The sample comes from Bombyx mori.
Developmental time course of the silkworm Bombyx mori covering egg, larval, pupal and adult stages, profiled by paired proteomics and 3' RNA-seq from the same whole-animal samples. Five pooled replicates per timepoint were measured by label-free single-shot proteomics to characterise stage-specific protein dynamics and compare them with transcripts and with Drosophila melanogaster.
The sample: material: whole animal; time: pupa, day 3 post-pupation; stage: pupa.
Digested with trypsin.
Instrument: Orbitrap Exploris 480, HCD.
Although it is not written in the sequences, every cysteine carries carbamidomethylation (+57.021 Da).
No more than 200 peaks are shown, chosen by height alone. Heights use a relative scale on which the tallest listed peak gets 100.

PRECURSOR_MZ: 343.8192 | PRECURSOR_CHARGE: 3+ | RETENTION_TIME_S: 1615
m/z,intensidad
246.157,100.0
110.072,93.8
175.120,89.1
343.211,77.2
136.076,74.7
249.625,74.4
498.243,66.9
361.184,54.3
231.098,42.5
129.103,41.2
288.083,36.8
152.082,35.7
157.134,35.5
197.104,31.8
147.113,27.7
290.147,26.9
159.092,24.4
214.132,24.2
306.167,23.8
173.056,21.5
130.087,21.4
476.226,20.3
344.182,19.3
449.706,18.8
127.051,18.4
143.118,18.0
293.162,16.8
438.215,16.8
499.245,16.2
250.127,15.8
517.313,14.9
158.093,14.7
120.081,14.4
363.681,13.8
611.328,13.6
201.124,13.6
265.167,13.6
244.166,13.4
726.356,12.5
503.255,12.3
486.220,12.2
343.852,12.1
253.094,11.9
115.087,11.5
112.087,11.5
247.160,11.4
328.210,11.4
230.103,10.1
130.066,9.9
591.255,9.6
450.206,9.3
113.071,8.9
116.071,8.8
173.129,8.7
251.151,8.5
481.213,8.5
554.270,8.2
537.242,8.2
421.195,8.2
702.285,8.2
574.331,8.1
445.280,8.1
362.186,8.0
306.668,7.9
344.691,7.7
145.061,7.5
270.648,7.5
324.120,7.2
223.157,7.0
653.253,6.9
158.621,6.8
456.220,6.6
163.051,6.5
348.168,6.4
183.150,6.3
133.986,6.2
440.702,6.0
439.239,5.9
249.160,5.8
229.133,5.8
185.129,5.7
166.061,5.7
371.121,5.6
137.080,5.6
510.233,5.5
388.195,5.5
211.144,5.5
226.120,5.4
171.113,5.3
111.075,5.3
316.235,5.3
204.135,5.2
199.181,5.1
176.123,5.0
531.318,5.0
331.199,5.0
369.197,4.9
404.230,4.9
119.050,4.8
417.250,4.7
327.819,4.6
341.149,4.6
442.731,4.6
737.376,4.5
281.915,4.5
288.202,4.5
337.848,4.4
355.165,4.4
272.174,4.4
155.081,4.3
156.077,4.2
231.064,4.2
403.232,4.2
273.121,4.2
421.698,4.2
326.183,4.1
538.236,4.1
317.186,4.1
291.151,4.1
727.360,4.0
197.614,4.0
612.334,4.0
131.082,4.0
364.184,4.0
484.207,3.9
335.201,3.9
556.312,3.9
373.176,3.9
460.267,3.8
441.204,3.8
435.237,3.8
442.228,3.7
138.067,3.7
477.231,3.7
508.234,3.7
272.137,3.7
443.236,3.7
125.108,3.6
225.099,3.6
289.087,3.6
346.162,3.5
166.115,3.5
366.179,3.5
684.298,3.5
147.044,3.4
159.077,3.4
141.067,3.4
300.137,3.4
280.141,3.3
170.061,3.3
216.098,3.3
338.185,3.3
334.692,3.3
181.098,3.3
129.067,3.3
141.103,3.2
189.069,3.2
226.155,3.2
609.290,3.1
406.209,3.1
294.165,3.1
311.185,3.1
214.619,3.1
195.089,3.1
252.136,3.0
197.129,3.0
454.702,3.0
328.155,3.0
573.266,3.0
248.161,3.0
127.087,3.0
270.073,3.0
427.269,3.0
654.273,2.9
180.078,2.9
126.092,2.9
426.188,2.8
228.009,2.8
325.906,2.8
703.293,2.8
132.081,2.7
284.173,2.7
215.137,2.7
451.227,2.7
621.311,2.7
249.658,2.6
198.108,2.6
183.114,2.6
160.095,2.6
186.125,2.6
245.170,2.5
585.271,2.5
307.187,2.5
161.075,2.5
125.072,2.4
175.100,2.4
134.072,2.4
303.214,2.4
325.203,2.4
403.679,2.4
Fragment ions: 175.120 is y1 +R, 246.157 is y2 +A, 361.184 is y3 +D, 181.098 is y3²⁺, 498.243 is y4 +H, 249.625 is y4²⁺, 611.328 is y5 +L, 306.167 is y5²⁺, 726.356 is y6 +D, 363.681 is y6²⁺, 421.195 is y7²⁺ +D, 449.706 is y8²⁺ +G, 300.137 is y8³⁺, 189.069 is b2 +MG, 158.093 is y1-NH3, 229.133 is y2-NH3, 481.213 is y4-NH3, 355.165 is y6-NH3²⁺, 440.702 is y8-H2O²⁺, 161.075 is a2, 288.083 is internal GDD, 366.179 is internal DLH, 110.072 is Imm-H, 112.087 is Imm-R-NH3, 111.075 is Imm-H+i, 176.123 is y1+i, 247.160 is y2+i, 250.127 is y4²⁺+i, 289.087 is internal GDD+i, 306.668 is y5²⁺+i, 362.186 is y3+i, 364.184 is y6²⁺+i, 421.698 is y7²⁺+i, 441.204 is y8-H2O²⁺+i, 450.206 is y8²⁺+i, 499.245 is y4+i, 612.334 is y5+i, 727.360 is y6+i
Top candidate: MGDDLHDAR
Match confidence: 0.99
Molecular formula: C40H64N14O16S | Mass error: +1.2 ppm | Bonds covered: 8 of 8 | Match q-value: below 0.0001 | Source protein: Paramyosin (100174848, B3VTP0) | Location: 430-438 | Organism: Bombyx mori